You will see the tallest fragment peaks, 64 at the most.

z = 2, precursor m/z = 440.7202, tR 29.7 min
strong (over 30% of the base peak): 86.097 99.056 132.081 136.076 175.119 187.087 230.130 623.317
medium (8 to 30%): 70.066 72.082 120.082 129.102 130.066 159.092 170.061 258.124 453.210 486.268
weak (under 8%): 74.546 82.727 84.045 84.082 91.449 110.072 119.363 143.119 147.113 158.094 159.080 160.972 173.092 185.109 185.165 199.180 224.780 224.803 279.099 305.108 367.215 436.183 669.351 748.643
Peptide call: AWGLYDR, probability 0.40; other, probability 0.60
Fragment ions: 86.097 [imm L/I] | 136.076 [imm Y] | 158.094 [y1-NH3] | 159.092 [imm W] | 175.119 [y1] | 230.130 [a2] | 258.124 [b2] | 279.099 [int. YD] | 436.183 [y3-NH3] | 453.210 [y3] | 623.317 [y5]

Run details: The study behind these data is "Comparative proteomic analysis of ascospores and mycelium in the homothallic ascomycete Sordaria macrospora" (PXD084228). The sample material stems from Sordaria macrospora. The sample: genotype: wild type; medium: SWG medium. The proteins were cleaved with trypsin. For these measurements the instrument was Q Exactive HF and fragmentation was done by HCD.